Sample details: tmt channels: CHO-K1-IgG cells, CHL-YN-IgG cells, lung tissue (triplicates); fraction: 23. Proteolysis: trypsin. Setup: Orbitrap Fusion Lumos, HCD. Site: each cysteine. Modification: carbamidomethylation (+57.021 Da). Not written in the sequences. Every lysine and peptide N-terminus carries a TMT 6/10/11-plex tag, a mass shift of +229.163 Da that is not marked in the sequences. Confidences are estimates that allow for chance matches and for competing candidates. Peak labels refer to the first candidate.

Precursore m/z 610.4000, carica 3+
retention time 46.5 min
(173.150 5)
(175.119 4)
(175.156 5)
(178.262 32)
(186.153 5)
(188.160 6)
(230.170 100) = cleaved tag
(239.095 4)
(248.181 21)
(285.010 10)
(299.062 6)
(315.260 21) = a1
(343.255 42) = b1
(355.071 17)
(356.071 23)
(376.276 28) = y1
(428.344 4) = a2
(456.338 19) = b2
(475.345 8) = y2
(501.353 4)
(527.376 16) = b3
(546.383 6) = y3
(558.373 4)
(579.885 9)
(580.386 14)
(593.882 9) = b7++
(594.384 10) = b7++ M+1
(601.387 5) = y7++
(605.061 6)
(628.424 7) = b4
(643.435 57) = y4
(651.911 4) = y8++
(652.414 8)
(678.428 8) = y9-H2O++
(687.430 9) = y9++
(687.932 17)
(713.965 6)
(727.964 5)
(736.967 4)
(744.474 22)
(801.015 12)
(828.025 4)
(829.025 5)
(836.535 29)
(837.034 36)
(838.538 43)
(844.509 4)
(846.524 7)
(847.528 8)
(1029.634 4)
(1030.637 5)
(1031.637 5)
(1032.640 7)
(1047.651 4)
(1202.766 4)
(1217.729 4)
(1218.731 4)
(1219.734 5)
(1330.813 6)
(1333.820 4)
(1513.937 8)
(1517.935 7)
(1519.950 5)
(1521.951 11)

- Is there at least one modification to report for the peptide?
  Modifications to report: none.

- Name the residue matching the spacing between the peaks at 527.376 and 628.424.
  The spacing of 101.048 matches threonine (T), whose residue mass is 101.048.

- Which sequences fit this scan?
  LIATSNKPAVK, probability 0.99

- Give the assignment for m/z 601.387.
  The ion y7++ accounts for m/z 601.387: the last 7 residues (SNKPAVK), charge 2+.

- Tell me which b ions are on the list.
  b1, b2, b3, b4 and b7.

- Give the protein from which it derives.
  BTB/POZ domain-containing adapter for CUL3-mediated RhoA degradation protein 3 isoform X3 (Kctd10, A0A9J7G107), residues 153 to 163; number of other genes with the same peptide: 1.